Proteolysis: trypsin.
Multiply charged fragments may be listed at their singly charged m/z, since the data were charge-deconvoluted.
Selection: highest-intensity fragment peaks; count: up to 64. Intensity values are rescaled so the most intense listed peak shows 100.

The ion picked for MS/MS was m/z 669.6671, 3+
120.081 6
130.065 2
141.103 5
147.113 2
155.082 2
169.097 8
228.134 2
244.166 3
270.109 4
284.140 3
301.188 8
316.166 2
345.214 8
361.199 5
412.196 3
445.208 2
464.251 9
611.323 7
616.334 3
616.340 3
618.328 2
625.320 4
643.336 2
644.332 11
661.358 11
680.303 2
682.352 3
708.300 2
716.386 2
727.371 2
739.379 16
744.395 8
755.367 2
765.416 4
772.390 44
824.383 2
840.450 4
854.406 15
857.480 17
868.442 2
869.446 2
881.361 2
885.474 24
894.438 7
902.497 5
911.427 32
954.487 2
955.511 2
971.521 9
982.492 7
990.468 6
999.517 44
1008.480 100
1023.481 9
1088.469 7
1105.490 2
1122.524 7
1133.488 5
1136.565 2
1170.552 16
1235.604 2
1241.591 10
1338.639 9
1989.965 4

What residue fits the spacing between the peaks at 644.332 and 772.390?
The distance between the peaks is 128.058, which fits the residue mass of glutamine (Q), 128.059.

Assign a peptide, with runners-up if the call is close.
FGRPWQLNPGDGAFYGPK
ID confidence: very strong

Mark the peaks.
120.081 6 immonium F
130.065 2 ?
141.103 5 ?
147.113 2 y1
155.082 2 internal-PG
169.097 8 ?
228.134 2 internal-LN
244.166 3 y2
270.109 4 internal-PGD
284.140 3 internal-PW
301.188 8 y3
316.166 2 ?
345.214 8 ?
361.199 5 b3
412.196 3 internal-PWQ
445.208 2 ?
464.251 9 y4
611.323 7 y5
616.334 3 a5
616.340 3 ?
618.328 2 ?
625.320 4 ?
643.336 2 ?
644.332 11 b5
661.358 11 ?
680.303 2 ?
682.352 3 y6
708.300 2 ?
716.386 2 ?
727.371 2 ?
739.379 16 y7
744.395 8 a6
755.367 2 b6-NH3
765.416 4 ?
772.390 44 b6
824.383 2 ?
840.450 4 ?
854.406 15 y8
857.480 17 a7
868.442 2 b7-NH3
869.446 2 b7-NH3 isotope
881.361 2 ?
885.474 24 b7
894.438 7 ?
902.497 5 ?
911.427 32 y9
954.487 2 ?
955.511 2 ?
971.521 9 a8
982.492 7 b8-NH3
990.468 6 y10-H2O
999.517 44 b8
1008.480 100 y10
1023.481 9 ?
1088.469 7 ?
1105.490 2 y11-NH3
1122.524 7 y11
1133.488 5 ?
1136.565 2 b10-NH3
1170.552 16 ?
1235.604 2 y12
1241.591 10 ?
1338.639 9 ?
1989.965 4 ?

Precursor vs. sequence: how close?
Since the calculated m/z is 669.6672, the error works out to -0.2 ppm.

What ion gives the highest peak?
The peak at m/z 1008.480 is y10: the last 10 residues (PGDGAFYGPK), charge 1+.

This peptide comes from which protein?
threonine--tRNA ligase (LOC118265931, A0A9R0DP05, Spodoptera frugiperda), residues 528 to 545 (not unique: other genes encoding it, 2).